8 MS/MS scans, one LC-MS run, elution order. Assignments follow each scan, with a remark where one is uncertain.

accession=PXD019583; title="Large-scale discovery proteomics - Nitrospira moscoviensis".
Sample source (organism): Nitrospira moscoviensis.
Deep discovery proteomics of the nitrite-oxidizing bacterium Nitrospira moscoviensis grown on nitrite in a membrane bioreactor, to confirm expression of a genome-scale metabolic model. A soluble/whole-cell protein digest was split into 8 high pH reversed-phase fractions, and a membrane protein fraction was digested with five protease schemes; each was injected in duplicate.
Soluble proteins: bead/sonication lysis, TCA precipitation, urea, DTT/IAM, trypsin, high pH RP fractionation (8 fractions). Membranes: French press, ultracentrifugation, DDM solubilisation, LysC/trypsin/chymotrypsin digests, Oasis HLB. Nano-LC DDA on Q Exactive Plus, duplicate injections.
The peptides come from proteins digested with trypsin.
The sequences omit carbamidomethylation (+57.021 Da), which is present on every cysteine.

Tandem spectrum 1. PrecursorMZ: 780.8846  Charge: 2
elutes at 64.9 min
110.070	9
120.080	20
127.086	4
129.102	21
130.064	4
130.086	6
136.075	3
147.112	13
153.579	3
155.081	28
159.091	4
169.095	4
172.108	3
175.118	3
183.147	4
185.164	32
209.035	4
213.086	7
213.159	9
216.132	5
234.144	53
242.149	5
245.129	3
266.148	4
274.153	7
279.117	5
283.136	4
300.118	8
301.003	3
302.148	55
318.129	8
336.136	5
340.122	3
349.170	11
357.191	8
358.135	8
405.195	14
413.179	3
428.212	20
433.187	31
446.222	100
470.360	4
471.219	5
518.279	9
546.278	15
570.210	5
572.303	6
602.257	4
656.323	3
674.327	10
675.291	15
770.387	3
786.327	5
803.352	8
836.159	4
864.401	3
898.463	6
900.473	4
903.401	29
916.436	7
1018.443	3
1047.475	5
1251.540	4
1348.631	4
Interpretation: VIPGFMIQGGDPN(deam)SK
Probability correct: 99%
PTMs: deamidation on N13
Precursor mass error: -6.9 ppm
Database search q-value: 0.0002
From protein: Peptidyl-prolyl cis-trans isomerase (ppiB, A0A0K2GAE0)
Peak identities:
* 147.112 = y1
* 234.144 = y2
* 349.170 = y3
* 446.222 = y4
* 675.291 = y7
* 803.352 = y8
* 916.436 = y9
* 1047.475 = y10
* 213.159 = b2
* 129.102 = y1-H2O
* 130.086 = y1-NH3
* 216.132 = y2-H2O
* 428.212 = y4-H2O
* 786.327 = y8-NH3
* 185.164 = a2
* 127.086 = int(PG-CO)
* 155.081 = int(PG)
* 213.086 = int(DP)
* 242.149 = int(IQ)
* 245.129 = int(MI)
* 279.117 = int(FM)
* 300.118 = int(PN(deam)S)
* 302.148 = int(PGF)
* 336.136 = int(GFM)
* 358.135 = int(QGGD)
* 433.187 = int(PGFM)
* 674.327 = int(PGFMIQ)
* 120.080 = imm. F

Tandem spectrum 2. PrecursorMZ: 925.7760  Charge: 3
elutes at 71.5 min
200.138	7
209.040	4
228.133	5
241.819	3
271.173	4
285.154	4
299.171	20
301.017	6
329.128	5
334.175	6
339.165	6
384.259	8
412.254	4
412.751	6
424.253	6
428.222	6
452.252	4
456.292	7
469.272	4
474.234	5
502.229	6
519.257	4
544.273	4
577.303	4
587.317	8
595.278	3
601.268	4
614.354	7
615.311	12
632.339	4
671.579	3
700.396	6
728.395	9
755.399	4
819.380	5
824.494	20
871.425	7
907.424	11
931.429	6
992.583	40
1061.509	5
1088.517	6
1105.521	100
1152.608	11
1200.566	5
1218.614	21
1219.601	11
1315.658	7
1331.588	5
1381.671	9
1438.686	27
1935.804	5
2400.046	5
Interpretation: RVGDGDTGLNTGGMGAYCPAPLGTPALR selected as M+1
Probability correct: 80%
Other possibilities: RVGDGDTGLN(deam)TGGMGAYCPAPLGTPALR (5%)
From protein: Phosphoribosylamine--glycine ligase (purD, A0A0K2GC88)
Peak identities (top candidate):
* 456.292 = y4
* 614.354 = y6
* 824.494 = y8
* 412.751 = y8 2+
* 992.583 = y10
* 1152.608 = y11
* 1315.658 = y12
* 428.222 = b4
* 871.425 = b9
* 1200.566 = b13
* 1331.588 = b14
* 271.173 = y2-NH3
* 299.171 = y6-NH3 2+
* 285.154 = int(GLN)
* 329.128 = int(CPA)

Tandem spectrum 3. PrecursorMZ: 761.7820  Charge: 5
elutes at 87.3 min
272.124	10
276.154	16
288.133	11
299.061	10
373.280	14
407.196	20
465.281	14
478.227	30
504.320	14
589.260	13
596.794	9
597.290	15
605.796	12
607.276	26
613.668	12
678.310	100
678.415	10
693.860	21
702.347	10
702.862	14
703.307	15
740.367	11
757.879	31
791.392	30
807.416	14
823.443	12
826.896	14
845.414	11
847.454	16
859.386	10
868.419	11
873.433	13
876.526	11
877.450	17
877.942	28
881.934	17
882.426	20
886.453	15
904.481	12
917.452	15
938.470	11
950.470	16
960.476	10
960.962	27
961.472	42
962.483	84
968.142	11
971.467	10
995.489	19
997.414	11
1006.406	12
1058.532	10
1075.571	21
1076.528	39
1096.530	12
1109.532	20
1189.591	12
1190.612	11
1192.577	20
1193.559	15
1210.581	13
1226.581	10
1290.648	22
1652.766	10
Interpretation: LSKPCQNKTEISQVGTISANN(deam)DKTIGDLIAEAMEK
Probability correct: 50%
Other possibilities: LSKPCQNKTEISQVGTISAN(deam)NDKTIGDLIAEAMEK (45%)
From protein: Chaperonin GroEL (groEL, A0A0K2G9S5)
Peak identities (top candidate):
* 276.154 = y2
* 407.196 = y3
* 478.227 = y4
* 607.276 = y5
* 678.310 = y6
* 791.392 = y7
* 904.481 = y8
* 1076.528 = y10
* 1189.591 = y11
* 1290.648 = y12
* 881.934 = y16 2+
* 917.452 = y17 2+
* 960.962 = y18 2+
* 1096.530 = y21 2+
* 950.470 = y27 3+
* 693.860 = b12 2+
* 757.879 = b13 2+
* 807.416 = b14 2+
* 886.453 = b16 2+
* 589.260 = y5-H2O
* 1058.532 = y10-H2O
* 938.470 = b8-H2O
* 877.450 = b16-H2O 2+
* 877.942 = b16-NH3 2+
* 272.124 = int(AEA)
* 961.472 = y18 2+ isotope

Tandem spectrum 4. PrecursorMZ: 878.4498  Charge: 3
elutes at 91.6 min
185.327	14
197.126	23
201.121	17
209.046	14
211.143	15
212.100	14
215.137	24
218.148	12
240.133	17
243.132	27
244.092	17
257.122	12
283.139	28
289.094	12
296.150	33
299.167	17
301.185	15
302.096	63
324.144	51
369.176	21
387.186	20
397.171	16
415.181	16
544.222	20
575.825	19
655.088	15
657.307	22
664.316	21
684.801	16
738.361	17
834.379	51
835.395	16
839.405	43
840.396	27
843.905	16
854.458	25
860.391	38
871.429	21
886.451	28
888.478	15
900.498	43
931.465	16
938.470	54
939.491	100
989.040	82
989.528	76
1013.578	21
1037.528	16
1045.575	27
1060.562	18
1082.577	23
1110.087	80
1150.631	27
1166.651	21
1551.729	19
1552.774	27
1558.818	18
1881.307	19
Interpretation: GDEIEIVGLRPTQSTVVTGVEMFR
Probability correct: 90%
PTMs: none
Precursor mass error: -9.7 ppm
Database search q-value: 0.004
From protein: Elongation factor Tu (tufB, A0A0K2G9S8)
Peptide ends: one end was not made by the enzyme
Peak identities:
* 738.361 = y6
* 839.405 = y7
* 938.470 = y8
* 1037.528 = y9
* 854.458 = y15 2+
* 939.491 = y17 2+
* 989.040 = y18 2+
* 1045.575 = y19 2+
* 1110.087 = y20 2+
* 1166.651 = y21 2+
* 302.096 = b3
* 415.181 = b4
* 544.222 = b5
* 657.307 = b6
* 1082.577 = b10
* 664.316 = y5-NH3
* 397.171 = b4-H2O
* 387.186 = a4
* 201.121 = int(TV)
* 215.137 = int(EI-CO)
* 243.132 = int(EI)

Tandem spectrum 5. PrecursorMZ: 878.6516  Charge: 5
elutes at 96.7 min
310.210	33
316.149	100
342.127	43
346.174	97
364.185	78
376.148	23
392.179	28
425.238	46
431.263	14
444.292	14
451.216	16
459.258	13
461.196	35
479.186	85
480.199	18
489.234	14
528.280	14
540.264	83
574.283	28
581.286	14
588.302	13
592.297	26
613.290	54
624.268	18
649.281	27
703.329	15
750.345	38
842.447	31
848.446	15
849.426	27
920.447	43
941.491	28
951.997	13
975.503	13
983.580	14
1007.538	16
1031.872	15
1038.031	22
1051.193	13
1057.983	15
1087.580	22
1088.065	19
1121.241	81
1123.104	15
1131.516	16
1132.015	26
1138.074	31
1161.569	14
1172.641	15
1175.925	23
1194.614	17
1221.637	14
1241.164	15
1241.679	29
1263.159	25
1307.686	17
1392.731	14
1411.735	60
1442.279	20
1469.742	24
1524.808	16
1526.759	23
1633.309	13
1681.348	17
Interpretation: LYSIDYPLVDDPSIHLTVATTRPETLLGDTAVAVHPEDPR selected as M+2
Probability correct: 60%
Peak identities:
* 613.290 = y5
* 750.345 = y6
* 849.426 = y7
* 920.447 = y8
* 1087.580 = y20 2+
* 1138.074 = y21 2+
* 1031.872 = y29 3+
* 364.185 = b3
* 592.297 = b5
* 346.174 = b3-H2O
* 459.258 = b4-H2O
* 574.283 = b5-H2O
* 1161.569 = b10-H2O
* 310.210 = int(PLV)
* 316.149 = int(SID)
* 342.127 = int(PED)
* 376.148 = int(DYP)
* 392.179 = int(IDY)
* 425.238 = int(PLVD)
* 479.186 = int(HPED)
* 489.234 = int(IDYP)
* 540.264 = int(PLVDD)

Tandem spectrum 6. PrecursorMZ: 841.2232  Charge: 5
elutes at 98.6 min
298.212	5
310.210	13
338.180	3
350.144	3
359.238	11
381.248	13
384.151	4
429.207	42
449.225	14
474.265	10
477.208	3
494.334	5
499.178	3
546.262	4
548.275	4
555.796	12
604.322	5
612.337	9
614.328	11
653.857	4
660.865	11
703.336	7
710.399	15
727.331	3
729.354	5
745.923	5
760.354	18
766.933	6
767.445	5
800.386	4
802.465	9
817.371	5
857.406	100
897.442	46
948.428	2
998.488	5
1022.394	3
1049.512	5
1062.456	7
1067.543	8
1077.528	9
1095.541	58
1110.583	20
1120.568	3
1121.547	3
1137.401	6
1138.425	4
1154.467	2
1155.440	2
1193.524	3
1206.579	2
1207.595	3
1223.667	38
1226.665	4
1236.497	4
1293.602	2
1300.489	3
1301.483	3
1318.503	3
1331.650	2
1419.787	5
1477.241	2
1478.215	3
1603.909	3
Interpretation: IAVQEANRLDIPVIAIVDSNCDPDHITYPIPGNDDAIR selected as M+2
Probability correct: 80%
Other possibilities: IAVQEANRLDIPVIAIVDSN(deam)CDPDHITYPIPGNDDAIR selected as M+1 (10%)
From protein: Small ribosomal subunit protein uS2 (rpsB, A0A0K2GB56)
Peak identities (top candidate):
* 359.238 = y3
* 474.265 = y4
* 703.336 = y6
* 760.354 = y7
* 857.406 = y8
* 429.207 = y8 2+
* 1067.543 = y10
* 1331.650 = y12
* 897.442 = y16 2+
* 612.337 = b6
* 1110.583 = b10
* 555.796 = b10 2+
* 1223.667 = b11
* 660.865 = b12 2+
* 1419.787 = b13
* 710.399 = b13 2+
* 766.933 = b14 2+
* 1603.909 = b15
* 802.465 = b15 2+
* 1077.528 = b29 3+
* 1477.241 = b27-NH3 2+
* 298.212 = int(IAI)
* 310.210 = int(IPV)
* 350.144 = int(PDH)
* 381.248 = int(PVIA)
* 384.151 = int(PGND)
* 494.334 = int(PVIAI)
* 499.178 = int(PGNDD)

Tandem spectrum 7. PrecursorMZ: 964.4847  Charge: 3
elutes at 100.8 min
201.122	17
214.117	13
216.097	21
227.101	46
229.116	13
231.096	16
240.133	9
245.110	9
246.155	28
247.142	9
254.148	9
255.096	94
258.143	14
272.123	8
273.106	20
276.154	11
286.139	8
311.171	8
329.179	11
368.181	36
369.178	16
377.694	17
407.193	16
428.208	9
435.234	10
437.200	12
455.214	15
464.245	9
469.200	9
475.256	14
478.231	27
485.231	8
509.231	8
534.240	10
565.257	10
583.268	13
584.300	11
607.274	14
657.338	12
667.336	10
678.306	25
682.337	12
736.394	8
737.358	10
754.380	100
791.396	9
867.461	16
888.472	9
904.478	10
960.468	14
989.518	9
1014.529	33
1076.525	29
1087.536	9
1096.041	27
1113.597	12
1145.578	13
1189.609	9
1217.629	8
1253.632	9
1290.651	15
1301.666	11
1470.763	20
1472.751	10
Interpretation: AAADVGVSLPNAGEYGVGM(ox)VFLPPQADAR selected as M+3
Probability correct: 80%
Peak identities:
* 246.155 = y2
* 754.380 = y7
* 377.694 = y7 2+
* 867.461 = y8
* 1014.529 = y9
* 1113.597 = y10
* 214.117 = b3
* 428.208 = b5
* 485.231 = b6
* 584.300 = b7
* 737.358 = y7-NH3
* 369.178 = y7-NH3 2+
* 272.123 = int(DVG)
* 286.139 = int(ADV)
* 469.200 = int(PNAGE)
* 509.231 = int(PPQAD)

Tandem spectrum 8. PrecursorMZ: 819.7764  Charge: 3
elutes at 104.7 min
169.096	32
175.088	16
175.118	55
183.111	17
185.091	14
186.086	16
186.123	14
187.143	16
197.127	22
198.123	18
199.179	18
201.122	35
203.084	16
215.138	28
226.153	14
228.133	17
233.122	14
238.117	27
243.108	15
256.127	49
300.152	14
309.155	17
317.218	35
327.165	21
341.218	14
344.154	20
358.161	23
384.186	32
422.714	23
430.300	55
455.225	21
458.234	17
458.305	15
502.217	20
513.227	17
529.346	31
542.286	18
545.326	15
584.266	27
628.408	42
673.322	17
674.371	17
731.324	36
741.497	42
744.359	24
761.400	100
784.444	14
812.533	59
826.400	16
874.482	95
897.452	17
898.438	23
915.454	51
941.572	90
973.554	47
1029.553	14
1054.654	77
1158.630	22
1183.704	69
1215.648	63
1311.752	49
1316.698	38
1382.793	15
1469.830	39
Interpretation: (carb)-KAMLEDIAILTGGQVISEDLGIK
Probability correct: 85%
PTMs: carbamylation on the N-terminus
Precursor mass error: -5.0 ppm
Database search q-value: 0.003
From protein: Chaperonin GroEL (groEL, A0A0K2G9S5)
Peak identities:
* 317.218 = y3
* 430.300 = y4
* 545.326 = y5
* 674.371 = y6
* 761.400 = y7
* 874.482 = y8
* 973.554 = y9
* 1158.630 = y11
* 1215.648 = y12
* 1316.698 = y13
* 422.714 = b7 2+
* 915.454 = b8
* 458.234 = b8 2+
* 826.400 = b7-H2O
* 897.452 = b8-H2O
* 898.438 = b8-NH3
* 243.108 = int(GGQ)
* 300.152 = int(DIA)
* 341.218 = int(QVI)
* 344.154 = int(TGGQ)
* 358.161 = int(LED)